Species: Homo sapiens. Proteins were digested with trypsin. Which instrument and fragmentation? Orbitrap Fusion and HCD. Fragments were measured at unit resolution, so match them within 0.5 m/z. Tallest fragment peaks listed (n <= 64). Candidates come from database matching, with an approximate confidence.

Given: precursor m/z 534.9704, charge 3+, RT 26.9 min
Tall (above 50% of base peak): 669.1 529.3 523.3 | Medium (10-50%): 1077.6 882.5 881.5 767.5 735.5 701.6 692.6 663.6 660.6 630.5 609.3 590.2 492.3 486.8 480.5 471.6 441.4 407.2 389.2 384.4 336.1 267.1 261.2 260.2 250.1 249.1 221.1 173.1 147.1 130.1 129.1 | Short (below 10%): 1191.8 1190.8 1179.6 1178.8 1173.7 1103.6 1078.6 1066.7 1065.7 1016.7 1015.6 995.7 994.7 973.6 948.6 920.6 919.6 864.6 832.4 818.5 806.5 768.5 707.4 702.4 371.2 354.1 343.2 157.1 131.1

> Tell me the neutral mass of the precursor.
The calculation (m/z − 1.00728) × 3 returns 1601.889 Da.

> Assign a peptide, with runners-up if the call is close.
#1 EHSALAINHKLEIK: 0.99

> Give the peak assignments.
parent-H2O+++: 529.3
y_12++: 669.1
b_2-H2O: 249.1
b_2: 267.1
y_2: 260.2
y_13+++: 492.3
y_1-H2O: 129.1
y_1: 147.1
y_10++: 590.2
y_7: 881.5
b_12-H2O++: 663.6
y_5: 630.5
b_6: 609.3
b_4-H2O: 407.2
b_3-H2O: 336.1
y_3: 389.2
y_6: 767.5
y_6++: 384.4
y_7 M+1: 882.5
y_7++: 441.4
y_9: 1065.7
y_6 M+1: 768.5
y_3-H2O: 371.2
b_3: 354.1
y_7-NH3: 864.6
y_8: 994.7
y_9 M+1: 1066.7
b_9: 973.6
y_10: 1178.8

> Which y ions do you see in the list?
y1, y2, y3, y5, y6, y7, y8, y9, y10, y12 and y13.

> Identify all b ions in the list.
b2, b3, b6 and b9.

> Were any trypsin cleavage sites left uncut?
After K10; 1 in total.